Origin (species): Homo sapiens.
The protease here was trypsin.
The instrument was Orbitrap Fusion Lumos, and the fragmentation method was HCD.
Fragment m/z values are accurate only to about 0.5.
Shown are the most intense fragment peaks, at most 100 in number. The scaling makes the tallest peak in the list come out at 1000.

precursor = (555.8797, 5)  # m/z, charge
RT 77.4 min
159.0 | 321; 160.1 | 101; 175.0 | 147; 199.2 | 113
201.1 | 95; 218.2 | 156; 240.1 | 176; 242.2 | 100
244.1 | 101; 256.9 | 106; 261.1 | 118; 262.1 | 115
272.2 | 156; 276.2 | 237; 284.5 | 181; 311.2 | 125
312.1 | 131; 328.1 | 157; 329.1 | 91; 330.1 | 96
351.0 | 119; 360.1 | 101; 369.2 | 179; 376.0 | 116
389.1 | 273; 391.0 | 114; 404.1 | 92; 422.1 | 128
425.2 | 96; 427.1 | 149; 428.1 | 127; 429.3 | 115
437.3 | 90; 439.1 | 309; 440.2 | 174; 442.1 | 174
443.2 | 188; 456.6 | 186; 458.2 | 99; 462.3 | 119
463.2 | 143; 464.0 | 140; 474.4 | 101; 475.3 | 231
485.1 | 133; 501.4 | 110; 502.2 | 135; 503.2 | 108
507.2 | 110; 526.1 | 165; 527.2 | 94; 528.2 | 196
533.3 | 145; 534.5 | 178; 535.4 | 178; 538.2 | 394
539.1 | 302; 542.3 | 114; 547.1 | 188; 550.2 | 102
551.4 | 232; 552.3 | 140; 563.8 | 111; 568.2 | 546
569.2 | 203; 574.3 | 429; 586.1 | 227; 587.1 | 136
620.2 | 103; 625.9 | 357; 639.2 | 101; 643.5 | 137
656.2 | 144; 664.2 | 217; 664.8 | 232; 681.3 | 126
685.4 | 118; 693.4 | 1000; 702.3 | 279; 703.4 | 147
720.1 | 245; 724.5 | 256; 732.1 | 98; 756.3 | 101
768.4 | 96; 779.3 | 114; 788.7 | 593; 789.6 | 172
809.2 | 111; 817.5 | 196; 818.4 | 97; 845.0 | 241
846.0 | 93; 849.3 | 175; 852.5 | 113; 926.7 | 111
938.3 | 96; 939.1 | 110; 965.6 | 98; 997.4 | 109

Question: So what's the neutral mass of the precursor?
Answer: It is 2774.362 Da, since (m/z − 1.00728) × 5 gives that value.

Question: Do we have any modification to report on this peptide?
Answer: No reportable modification.

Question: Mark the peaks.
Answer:
693.4: y17+++
788.7: y13++
568.2: b5-H2O
625.9: y15+++
159.0: Imm-W
439.1: b4-H2O
724.5: y6 or b12-H2O++
720.1: y12++
845.0: y14++
569.2: b5-H2O iso1
218.2: y2
311.2: b3-H2O
462.3: y4
852.5: y7
938.3: y15++

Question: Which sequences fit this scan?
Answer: EKAQELSDWIHQLESEKFDLMAK (confidence 99%)